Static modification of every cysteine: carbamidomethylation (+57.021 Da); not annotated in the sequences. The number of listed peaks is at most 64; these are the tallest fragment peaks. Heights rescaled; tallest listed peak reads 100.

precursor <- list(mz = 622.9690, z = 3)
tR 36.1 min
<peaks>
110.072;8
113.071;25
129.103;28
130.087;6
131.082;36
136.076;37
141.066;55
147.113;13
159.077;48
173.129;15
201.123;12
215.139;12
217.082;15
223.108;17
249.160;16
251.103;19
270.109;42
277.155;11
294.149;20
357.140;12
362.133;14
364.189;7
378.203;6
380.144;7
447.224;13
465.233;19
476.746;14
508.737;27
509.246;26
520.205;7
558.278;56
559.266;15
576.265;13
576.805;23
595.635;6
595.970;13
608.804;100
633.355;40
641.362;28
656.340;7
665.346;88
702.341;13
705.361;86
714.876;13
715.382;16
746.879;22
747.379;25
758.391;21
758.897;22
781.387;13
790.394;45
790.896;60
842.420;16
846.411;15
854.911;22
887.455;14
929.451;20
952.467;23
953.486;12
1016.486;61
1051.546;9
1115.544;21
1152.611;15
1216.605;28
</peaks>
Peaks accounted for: 147.113 y1 +K, 294.149 y2 +M[Oxidation], 705.361 y6, 842.420 y7 +H, 929.451 y8 +S, 465.233 y8++, 1016.486 y9 +S, 1115.544 y10 +V, 558.278 y10++, 1216.605 y11 +T, 608.804 y11++, 665.346 y12++ +L, 746.879 y13++ +Y, 790.394 y14++ +S, 854.911 y15++ +E, 159.077 b2 +GT, 129.103 y1-H2O, 130.087 y1-NH3, 641.362 y6-CH4SO, 576.805 y11-CH4SO++, 656.340 y12-H2O++, 714.876 y13-CH4SO++, 758.391 y14-CH4SO++, 781.387 y14-H2O++, 141.066 b2-H2O, 270.109 b3-H2O, 357.140 b4-H2O, 520.205 b5-H2O, 131.082 a2, 173.129 TV-CO internal, 201.123 TV internal, 215.139 LT internal, 217.082 ES internal, 223.108 SY-CO internal, 249.160 YL-CO internal, 251.103 SY internal, 277.155 YL internal, 362.133 ESY-H2O internal, 364.189 SYL internal, 378.203 YLT internal, 380.144 ESY internal, 110.072 H immonium, 136.076 Y immonium, 715.382 y13-CH4SO++ isotope, 747.379 y13++ isotope, 758.897 y14-CH4SO++ isotope, 790.896 y14++ isotope
Top hit: GTESYLTVSSHPNSLM[Oxidation]K
Confidence: almost certain, 99%
Mods: oxidation on M16 | Chemical formula: C79H127N21O29S | Monoisotopic mass: 1865.8829 Da | Share of listed intensity explained: 81% | Bonds covered: 12 of 16 | Species: Homo sapiens | Precursor neutral mass: 1865.885 Da | Residues the ladder does not order: G1-T2, P12-L15

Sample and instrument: The sample was taken from Homo sapiens. The method of fragmentation was HCD.